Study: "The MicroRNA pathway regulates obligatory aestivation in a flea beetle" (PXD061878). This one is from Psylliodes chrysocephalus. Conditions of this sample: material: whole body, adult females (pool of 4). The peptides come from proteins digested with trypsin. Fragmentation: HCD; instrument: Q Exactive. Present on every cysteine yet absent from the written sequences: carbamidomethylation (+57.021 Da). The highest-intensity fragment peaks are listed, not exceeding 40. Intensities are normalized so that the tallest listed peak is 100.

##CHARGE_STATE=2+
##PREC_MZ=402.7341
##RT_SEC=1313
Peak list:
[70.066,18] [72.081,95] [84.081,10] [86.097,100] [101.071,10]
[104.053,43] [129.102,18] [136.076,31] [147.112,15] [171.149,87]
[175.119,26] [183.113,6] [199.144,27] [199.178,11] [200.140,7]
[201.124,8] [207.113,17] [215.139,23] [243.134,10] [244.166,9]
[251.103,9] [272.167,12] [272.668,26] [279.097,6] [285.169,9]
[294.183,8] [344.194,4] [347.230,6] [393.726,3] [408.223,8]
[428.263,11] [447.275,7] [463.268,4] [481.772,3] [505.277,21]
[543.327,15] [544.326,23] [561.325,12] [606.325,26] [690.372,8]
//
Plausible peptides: {"VVTPNFK": 0.99}
Modified residues: none | Precursor mass error: -0.6 ppm | Backbone bonds with an ion: 5 of 6 | Protein: Phosphoribosylformylglycinamidine synthase (PSYICH_LOCUS4758, A0A9P0CKA6) | Organism: Psylliodes chrysocephalus | Observed mass: 803.454 Da
Ions assigned: {"immonium P": 70.066, "immonium V": 72.081, "immonium K-NH3": 84.081, "y1-H2O": 129.102, "y1": 147.112, "a2": 171.149, "b2": 199.144, "y2": 294.183, "y6-H2O++": 344.194, "precursor-H2O++": 393.726, "y3": 408.223, "y4": 505.277, "y5": 606.325}